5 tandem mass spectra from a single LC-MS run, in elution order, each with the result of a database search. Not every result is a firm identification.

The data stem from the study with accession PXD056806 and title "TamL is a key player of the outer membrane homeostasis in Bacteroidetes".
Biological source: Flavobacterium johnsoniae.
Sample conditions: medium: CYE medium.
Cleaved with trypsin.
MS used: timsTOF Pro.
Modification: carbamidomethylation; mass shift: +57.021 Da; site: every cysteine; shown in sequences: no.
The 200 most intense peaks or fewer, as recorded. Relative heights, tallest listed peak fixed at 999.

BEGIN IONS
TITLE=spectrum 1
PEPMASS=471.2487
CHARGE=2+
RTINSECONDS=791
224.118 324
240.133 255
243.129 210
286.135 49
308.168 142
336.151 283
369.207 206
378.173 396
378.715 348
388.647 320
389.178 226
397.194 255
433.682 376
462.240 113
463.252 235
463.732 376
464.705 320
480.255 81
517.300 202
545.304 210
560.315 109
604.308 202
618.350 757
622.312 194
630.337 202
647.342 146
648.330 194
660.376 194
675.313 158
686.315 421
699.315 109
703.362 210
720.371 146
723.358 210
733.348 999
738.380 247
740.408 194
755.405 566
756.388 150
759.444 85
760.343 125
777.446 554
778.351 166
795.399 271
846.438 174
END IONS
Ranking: no confident match

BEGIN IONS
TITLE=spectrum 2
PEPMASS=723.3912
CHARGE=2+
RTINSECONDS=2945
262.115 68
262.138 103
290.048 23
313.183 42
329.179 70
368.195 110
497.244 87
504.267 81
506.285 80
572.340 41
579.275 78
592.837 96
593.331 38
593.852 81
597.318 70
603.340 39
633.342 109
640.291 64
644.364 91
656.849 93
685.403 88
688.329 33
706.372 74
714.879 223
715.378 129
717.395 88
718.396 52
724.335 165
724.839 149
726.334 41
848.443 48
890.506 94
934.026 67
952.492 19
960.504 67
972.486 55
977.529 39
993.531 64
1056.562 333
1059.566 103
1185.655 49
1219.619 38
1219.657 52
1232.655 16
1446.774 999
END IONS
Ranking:
* FNKPEINVTIDR (prob. 75%)
* anything else (prob. 25%)
Explained peaks: 1056.562 [y9]; 714.879 [parent-17^2]; 715.378 [parent-17^2+i]; 592.837 [y10^2]; 717.395 [y6]; 504.267 [y4]; 262.115 [b2]; 718.396 [y6+i]; 603.340 [y5]

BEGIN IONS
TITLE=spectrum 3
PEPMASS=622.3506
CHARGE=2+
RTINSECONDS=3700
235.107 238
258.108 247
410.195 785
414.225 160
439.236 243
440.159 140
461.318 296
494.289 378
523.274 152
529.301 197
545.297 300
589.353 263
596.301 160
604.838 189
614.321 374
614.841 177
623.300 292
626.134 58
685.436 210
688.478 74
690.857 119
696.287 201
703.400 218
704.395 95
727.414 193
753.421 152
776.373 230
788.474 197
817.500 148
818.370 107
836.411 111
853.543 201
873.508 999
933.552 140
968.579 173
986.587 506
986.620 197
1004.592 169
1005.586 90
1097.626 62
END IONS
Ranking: no confident match

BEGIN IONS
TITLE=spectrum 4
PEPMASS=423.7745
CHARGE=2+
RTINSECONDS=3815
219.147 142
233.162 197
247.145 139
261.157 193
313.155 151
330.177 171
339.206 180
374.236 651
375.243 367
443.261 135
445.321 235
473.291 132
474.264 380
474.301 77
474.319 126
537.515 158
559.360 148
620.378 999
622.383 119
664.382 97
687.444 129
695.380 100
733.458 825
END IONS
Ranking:
* ILFVLNK (prob. 80%)
* anything else (prob. 20%)
Explained peaks: 620.378 [y5]; 733.458 [y6]; 374.236 [b3]; 375.243 [b3+i]; 261.157 [y2]; 247.145 [int(FV)]

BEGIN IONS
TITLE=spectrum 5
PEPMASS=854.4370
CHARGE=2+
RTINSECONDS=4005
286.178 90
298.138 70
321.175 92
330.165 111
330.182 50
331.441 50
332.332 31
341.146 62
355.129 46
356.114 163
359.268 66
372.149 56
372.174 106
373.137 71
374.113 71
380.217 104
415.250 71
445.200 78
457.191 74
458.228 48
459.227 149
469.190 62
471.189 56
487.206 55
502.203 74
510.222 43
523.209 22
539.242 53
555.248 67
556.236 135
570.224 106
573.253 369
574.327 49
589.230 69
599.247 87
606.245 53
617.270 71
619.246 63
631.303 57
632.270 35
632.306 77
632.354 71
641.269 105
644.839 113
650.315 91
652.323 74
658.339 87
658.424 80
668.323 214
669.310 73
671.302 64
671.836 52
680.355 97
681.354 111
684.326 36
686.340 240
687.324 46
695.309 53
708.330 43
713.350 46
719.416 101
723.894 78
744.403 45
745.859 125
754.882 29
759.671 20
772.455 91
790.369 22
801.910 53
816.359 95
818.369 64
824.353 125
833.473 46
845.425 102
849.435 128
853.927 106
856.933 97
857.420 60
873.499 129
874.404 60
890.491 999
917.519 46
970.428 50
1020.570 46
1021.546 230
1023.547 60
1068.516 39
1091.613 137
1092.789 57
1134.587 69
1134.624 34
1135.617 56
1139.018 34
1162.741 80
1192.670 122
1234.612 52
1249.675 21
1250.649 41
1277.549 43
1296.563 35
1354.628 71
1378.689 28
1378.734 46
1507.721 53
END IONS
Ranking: not identified
Seems to contain ions of: SLEQDLMGNSTTAVIK (2+), giving 330.165 [b3]; 359.268 [y3]; 458.228 [b4]; 573.253 [b5]; 686.340 [b6]; 833.473 [y8]; 890.491 [y9]; 1134.624 [y11]